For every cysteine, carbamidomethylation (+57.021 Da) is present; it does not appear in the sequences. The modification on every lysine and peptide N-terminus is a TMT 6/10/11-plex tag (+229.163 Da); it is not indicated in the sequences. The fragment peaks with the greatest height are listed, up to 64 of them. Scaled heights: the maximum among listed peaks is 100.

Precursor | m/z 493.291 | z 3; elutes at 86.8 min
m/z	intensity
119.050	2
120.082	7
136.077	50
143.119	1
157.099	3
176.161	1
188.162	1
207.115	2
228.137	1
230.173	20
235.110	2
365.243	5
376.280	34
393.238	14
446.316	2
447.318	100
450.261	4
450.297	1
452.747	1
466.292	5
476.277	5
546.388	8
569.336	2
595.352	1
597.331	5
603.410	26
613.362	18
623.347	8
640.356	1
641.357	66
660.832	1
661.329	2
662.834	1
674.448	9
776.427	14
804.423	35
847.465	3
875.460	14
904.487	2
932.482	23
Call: YTFYAGVAK
How sure: high
Molecular formula: C66[13C]8H110N12[15N]2O17
Theoretical neutral mass: 1476.8382 Da
Bond coverage: 7 of 8
Organism: Desulfitobacterium hafniense
Precursor neutral mass: 1476.851 Da
Residues the ladder does not order: T2-F3
Peak identities: 120.08 is F immonium; 136.08 is Y immonium; 157.10 is int. GV; 207.12 is int. YA-CO; 228.14 is int. AGV; 230.17 is tag ion; 235.11 is int. YA; 365.24 is a1; 376.28 is y1; 393.24 is b1; 447.32 is y2; 466.29 is a2; 476.28 is b2-H2O; 546.39 is y3; 603.41 is y4; 613.36 is a3; 623.35 is b3-H2O; 641.36 is b3; 674.45 is y5; 776.43 is a4; 804.42 is b4; 847.47 is a5; 875.46 is b5; 904.49 is a6; 932.48 is b6

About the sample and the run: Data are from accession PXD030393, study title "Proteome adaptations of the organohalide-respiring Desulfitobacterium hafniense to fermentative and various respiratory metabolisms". The biological source of the sample is Desulfitobacterium hafniense DCB-2. Sample conditions: strain: DCB-2; material: cells; extract: OFF-Gel peptide fraction; fraction: 12. Protein digestion was performed with trypsin. Instrument = Orbitrap Fusion Lumos; fragmentation = HCD.